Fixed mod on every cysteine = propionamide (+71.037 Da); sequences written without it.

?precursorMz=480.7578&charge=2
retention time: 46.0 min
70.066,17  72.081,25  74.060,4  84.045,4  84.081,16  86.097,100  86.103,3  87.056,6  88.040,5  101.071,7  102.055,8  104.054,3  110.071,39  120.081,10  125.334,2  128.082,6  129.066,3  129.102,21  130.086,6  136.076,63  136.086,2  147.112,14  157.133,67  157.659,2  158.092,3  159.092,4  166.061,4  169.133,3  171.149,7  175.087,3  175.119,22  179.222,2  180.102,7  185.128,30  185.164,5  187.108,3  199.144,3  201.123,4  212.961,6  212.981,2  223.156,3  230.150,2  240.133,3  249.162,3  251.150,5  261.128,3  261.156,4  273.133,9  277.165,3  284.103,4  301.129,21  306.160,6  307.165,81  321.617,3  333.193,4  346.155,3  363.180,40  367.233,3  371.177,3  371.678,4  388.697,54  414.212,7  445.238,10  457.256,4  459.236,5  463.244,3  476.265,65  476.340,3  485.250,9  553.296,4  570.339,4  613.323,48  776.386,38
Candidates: {"ALYHLGMR": 0.99}
PTMs: none | Calculated monoisotopic mass: 959.5011 Da | Bonds covered: 7 of 7 | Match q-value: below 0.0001 | From protein: Dipeptidase 1 (DPEP1, Q3SZM7) | Position in protein: 155-162 | Observed mass: 959.501 Da | Order not shown by the fragments: none
Assigned peaks: 86.097 immonium L/I, 104.054 immonium M, 110.071 immonium H, 136.076 immonium Y, 157.133 a2, 158.092 y1-NH3, 175.119 y1, 185.128 b2, 223.156 int. HL-CO, 251.150 int. HL, 273.133 int. YH-CO, 301.129 int. YH, 306.160 y2, 307.165 y5^2, 346.155 y3-NH3, 363.180 y3, 388.697 y6^2, 414.212 int. LYH, 445.238 y7^2, 457.256 a4, 459.236 y4-NH3, 476.265 y4, 485.250 b4, 613.323 y5, 776.386 y6

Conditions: Species sampled: Bos taurus. Sample details: strain: German Holstein; material: kidney cortex and medulla; medium: total mixed ration, 15% crude protein. Proteolysis: trypsin. For these measurements the instrument was Q Exactive HF.